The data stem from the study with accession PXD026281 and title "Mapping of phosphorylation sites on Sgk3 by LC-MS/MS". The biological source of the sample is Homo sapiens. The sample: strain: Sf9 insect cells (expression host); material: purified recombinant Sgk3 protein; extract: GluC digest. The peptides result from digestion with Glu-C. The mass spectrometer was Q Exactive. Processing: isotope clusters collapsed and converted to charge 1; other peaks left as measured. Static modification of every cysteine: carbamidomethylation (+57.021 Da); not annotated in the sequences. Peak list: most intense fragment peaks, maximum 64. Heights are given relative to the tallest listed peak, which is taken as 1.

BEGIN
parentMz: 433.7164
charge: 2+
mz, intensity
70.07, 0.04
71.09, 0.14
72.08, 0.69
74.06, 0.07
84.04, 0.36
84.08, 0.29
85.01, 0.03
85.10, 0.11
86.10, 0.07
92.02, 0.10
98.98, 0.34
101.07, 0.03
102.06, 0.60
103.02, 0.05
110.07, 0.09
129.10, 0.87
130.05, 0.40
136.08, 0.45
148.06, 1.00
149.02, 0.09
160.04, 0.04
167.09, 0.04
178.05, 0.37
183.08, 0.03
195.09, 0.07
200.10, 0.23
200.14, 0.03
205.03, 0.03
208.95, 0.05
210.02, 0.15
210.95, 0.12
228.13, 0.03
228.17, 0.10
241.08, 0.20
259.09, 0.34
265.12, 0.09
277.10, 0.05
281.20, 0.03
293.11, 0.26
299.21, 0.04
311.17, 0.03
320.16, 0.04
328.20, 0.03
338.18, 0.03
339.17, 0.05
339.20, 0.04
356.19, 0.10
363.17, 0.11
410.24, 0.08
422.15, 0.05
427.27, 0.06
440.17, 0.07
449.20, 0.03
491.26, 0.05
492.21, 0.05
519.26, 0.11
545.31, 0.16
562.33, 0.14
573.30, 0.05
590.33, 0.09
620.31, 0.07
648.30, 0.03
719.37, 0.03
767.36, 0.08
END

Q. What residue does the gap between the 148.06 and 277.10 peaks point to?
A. Gap: 129.04 | Match: glutamate (E) | Residue mass: 129.04

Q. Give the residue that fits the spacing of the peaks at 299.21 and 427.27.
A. Measured gap 128.06 versus residue mass 128.06: a match to glutamine (Q).

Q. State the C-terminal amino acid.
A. E, glutamate.

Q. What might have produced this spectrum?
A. VKAQYEE
Est. probability: 95%

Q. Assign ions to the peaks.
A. y(1) (148.06), immonium V (72.08), immonium E (102.06), immonium Y (136.08), y(1)-18 (130.05), immonium E-18 (84.04), y(2)-18 (259.09), immonium K-17 (84.08), a(5) (562.33), AQY internal (363.17), b(2) (228.17), b(5) (590.33), b(4)-17 (410.24), y(6) (767.36), y(3) (440.17), b(4) (427.27), AQYE internal (492.21), KAQY internal (491.26), y(3)-18 (422.15), b(5)-17 (573.30), y(2) (277.10), b(3) (299.21), immonium Q (101.07), KAQ internal (328.20), b(3)-18 (281.20), b(6) (719.37)

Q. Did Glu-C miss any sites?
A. Total missed: 1 (after E6).